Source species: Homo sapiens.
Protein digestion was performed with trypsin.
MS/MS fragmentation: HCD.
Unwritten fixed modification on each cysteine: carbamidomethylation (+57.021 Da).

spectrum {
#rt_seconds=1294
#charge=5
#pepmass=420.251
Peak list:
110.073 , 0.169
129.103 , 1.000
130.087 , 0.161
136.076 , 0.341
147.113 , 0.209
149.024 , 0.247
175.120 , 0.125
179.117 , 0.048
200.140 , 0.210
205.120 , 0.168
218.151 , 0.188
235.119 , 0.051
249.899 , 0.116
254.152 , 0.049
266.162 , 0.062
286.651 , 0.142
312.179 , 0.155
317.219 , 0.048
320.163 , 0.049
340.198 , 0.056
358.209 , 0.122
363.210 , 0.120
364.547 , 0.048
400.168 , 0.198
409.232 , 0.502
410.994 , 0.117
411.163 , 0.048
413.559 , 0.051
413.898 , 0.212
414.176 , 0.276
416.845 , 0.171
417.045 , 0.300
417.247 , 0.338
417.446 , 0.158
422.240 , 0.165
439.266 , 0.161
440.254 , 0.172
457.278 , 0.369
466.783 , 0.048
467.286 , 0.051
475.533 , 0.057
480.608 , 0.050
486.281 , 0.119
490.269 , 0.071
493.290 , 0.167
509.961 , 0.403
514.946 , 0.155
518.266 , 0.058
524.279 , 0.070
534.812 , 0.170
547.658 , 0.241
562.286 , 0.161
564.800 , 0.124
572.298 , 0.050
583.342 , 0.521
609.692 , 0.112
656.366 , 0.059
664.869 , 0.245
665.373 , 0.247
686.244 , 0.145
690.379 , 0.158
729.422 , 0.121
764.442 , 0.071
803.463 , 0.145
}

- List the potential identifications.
  KAASVIAKYPHKIKSGAEAK (0.99)

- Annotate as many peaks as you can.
  129.103 y1-H2O | 583.342 y11++ | 509.961 y14+++ | 457.278 b5 | 136.076 Imm-Y | 417.247 prec-NH3^5 13C2 | 417.045 prec-NH3^5 13C | 665.373 y12++ 13C | 664.869 y12++ | 547.658 y15+++ | 200.140 b2 | 147.113 y1 | 218.151 y2 | 440.254 b5-NH3 | 416.845 prec-NH3^5 | 534.812 y10++ | 110.073 Imm-H | 562.286 y6 | 130.087 y1-NH3 | 439.266 b5-H2O | 417.446 prec-NH3^5 13C3 | 690.379 y7 | 803.463 y8 | 358.209 b4 | 486.281 y13+++ | 609.692 y17+++ | 764.442 y14++ | 266.162 internal HK | 656.366 y12-NH3++ | 340.198 b4-H2O | 467.286 b9++ 13C | 235.119 internal PH | 254.152 b3-NH3 | 466.783 b9++

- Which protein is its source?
  DNA polymerase beta (POLB, P06746), residues 41 to 60.

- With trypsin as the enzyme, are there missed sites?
  The enzyme failed to cut after K1, K8, K12 and K14, giving a count of 4.

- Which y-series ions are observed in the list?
  y1, y2, y6, y7, y8, y10, y11, y12, y13, y14, y15 and y17.

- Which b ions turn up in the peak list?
  b2, b4, b5 and b9.